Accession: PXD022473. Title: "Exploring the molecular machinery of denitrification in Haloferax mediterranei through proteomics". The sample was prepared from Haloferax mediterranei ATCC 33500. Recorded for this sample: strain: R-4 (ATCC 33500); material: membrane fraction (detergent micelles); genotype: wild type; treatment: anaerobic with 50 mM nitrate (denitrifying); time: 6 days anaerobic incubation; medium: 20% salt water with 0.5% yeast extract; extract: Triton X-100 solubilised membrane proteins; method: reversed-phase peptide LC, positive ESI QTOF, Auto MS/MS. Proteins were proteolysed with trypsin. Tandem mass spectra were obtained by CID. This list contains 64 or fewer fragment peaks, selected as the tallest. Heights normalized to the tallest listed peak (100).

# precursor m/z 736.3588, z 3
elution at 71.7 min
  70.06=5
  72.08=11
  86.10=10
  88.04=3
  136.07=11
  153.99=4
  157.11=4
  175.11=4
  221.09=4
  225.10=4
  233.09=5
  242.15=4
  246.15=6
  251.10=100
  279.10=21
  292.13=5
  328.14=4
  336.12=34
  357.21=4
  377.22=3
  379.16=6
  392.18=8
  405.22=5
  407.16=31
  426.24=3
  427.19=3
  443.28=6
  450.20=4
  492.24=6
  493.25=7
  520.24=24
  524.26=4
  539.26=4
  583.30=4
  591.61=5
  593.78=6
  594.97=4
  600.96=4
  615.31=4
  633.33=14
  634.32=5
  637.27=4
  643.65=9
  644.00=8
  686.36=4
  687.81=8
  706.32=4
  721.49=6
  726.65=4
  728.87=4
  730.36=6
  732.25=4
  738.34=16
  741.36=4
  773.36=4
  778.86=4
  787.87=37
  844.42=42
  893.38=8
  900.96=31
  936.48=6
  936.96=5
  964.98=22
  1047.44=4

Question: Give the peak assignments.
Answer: 246.15: y2, 893.38: y7, 593.78: y10++, 687.81: y12++, 738.34: y13++, 787.87: y14++, 844.42: y15++, 900.96: y16++, 936.48: y17++, 964.98: y18++, 279.10: b2, 336.12: b3, 407.16: b4, 520.24: b5, 633.33: b6, 778.86: y14-H2O++, 615.31: b6-H2O, 251.10: a2, 379.16: a4, 730.36: precursor-H2O+++, 221.09: YG internal, 242.15: GAL internal, 292.13: YGA internal, 405.22: YGAL internal, 427.19: TTSH internal, 72.08: immonium V, 86.10: immonium L/I, 136.07: immonium Y

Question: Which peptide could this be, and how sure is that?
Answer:
- DYGALIVTTSHGVMSHYEAR: near certain, 99%

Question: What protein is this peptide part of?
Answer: Small ribosomal subunit protein uS8 (rps8P, I3R7P4), residues 98 to 117.

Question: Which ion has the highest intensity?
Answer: m/z 251.10 is due to a2, that is, the first 2 residues (DY), charge 1+, minus CO.

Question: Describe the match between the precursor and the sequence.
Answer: m/z calculated: 736.3565. Resulting error: +3.1 ppm.